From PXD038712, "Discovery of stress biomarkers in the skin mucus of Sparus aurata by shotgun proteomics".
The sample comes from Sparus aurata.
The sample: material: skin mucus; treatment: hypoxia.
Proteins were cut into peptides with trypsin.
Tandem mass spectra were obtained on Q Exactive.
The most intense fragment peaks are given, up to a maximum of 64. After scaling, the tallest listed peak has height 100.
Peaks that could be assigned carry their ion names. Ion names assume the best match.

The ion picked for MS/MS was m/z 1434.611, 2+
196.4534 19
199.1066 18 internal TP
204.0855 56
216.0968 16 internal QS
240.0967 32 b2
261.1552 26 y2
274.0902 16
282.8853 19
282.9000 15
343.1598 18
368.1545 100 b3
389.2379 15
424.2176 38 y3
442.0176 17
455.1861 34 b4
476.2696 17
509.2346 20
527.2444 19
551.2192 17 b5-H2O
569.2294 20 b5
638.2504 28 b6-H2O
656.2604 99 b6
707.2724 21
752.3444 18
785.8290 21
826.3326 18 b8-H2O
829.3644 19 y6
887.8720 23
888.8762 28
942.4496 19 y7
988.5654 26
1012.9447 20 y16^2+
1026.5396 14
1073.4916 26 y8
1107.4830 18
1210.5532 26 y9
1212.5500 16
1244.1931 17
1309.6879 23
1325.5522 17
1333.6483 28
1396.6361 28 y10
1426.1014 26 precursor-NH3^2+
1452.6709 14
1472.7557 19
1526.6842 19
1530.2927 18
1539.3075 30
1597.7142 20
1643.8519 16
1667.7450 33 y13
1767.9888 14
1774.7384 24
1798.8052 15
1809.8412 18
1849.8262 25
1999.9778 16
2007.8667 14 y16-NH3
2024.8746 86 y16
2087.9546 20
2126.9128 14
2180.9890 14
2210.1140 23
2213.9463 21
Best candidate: (pyro)-QQQSNSSTPEMAAEWHMLEEFYNK
Confidence in the match: 99%
Modifications: cyclisation to pyroglutamate on the N-terminus; Calculated monoisotopic mass: 2867.2167 Da; Bonds covered: 14 of 23; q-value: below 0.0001; Measured neutral mass: 2867.207 Da
Another precursor seems to contribute: DVQTTNPIENNGLYSAYGQLTLSLEK, 2+, precursor 1434.72. Ions: 343.1598 (b3), 389.2379 (y3), 476.2696 (y4), 988.5654 (y9), 1309.6879 (y12), 1472.7557 (y13), 1999.9778 (y18), 2210.1140 (y20)